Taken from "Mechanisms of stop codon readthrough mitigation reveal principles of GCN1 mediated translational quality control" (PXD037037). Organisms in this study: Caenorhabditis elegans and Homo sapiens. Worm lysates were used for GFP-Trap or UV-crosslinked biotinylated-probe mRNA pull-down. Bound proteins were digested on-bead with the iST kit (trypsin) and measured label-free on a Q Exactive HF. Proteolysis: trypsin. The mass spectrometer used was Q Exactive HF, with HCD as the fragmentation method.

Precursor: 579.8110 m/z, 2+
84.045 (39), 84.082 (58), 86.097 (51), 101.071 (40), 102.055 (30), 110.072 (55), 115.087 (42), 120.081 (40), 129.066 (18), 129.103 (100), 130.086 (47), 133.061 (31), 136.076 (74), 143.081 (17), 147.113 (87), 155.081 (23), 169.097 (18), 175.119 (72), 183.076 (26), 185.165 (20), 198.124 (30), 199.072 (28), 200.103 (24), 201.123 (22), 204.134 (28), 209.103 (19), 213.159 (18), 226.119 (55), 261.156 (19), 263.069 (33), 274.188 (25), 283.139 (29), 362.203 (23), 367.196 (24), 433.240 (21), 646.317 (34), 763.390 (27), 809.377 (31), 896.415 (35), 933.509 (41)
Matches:
1. PQGLTQTATGGK	firm, 99%
Modifications: none; Formula: C48H83N15O18; Precursor mass error: +2.9 ppm; Intensity explained: 45%; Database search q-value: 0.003; Precursor neutral mass: 1157.607 Da
Ion assignments: 84.045 imm. Q-NH3 | 84.082 imm. K-NH3 | 86.097 imm. L/I | 101.071 imm. Q | 129.103 y1-H2O | 130.086 y1-NH3 | 147.113 y1 | 198.124 a2 | 204.134 y2 | 226.119 b2 | 261.156 y3 | 283.139 b3 | 362.203 y4 | 433.240 y5 | 763.390 y8